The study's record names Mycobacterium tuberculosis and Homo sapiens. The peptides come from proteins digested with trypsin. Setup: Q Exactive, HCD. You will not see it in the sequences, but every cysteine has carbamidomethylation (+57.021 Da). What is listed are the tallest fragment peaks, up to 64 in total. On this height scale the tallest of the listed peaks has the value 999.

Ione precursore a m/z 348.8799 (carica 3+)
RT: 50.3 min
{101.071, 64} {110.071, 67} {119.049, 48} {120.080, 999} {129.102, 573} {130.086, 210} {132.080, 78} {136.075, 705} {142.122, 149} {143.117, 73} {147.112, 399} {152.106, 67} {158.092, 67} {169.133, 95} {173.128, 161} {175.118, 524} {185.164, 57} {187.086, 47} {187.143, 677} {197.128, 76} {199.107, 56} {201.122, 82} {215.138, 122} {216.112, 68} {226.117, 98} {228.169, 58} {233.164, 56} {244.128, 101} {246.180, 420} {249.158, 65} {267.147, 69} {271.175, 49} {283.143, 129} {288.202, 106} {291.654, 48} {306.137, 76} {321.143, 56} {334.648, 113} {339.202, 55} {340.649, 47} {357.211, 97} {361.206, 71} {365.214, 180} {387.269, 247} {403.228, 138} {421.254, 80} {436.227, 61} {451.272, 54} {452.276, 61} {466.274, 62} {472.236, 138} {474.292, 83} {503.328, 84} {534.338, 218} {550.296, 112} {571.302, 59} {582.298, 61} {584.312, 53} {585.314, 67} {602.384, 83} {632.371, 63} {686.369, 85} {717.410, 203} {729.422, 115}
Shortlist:
#1 LTLDKLDVK: high
Mods: none
Formula: C47H85N11O15
Mass error: -4.6 ppm
Explained intensity: 34%
Bonds covered: 8 of 8
From protein: Phosphoglycerate kinase 1 (PGK1, P00558)
Taxon: Homo sapiens
Stretches of unproven order: none
Annotated peaks:
- 187.14: a2
- 129.10: y1-H2O
- 246.18: y2
- 147.11: y1
- 130.09: y1-NH3
- 717.41: y6
- 472.24: int DKLD
- 215.14: b2
- 357.21: int LDK
- 474.29: y4
- 602.38: y5
- 197.13: b2-H2O
- 361.21: y3
- 466.27: y8 2+
- 228.17: y2-H2O